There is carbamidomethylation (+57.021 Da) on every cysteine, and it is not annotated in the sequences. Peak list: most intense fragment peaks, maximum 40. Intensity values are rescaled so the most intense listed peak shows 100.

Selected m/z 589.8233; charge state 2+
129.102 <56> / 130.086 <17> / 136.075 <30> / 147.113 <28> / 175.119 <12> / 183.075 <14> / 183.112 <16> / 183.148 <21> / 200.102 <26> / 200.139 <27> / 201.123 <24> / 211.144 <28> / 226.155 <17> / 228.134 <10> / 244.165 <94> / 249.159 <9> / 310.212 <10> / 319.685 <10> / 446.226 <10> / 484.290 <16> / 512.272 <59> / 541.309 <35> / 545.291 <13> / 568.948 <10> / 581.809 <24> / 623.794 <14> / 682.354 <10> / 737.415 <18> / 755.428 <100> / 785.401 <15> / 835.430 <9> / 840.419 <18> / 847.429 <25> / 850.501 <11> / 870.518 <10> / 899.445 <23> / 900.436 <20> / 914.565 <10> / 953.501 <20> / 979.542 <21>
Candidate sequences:
* AQELSGLLGYK (0.90)
Modifications: none | Molecular formula: C53H87N13O17 | Calculated mass: 1177.6343 Da | Precursor mass error: -1.9 ppm | Intensity explained: 23% | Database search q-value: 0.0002 | Stretches of unproven order: A1-Q2, S5-Y10
Peak annotations: y1 = 147.113, y7 = 737.415, y8 = 850.501, y9 = 979.542, b2 = 200.102, y1-H2O = 129.102, y1-NH3 = 130.086, b2-NH3 = 183.075, immonium Y = 136.075

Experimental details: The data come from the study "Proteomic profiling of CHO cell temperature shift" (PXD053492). The material is from Cricetulus griseus. Experimental condition: strain: CHO-K1 (monoclonal antibody producing); material: cells; medium: SFM-II; treatment: temperature shift to 31 °C. The enzyme used for digestion was trypsin. Tandem mass spectra were obtained on Orbitrap Eclipse by means of HCD fragmentation.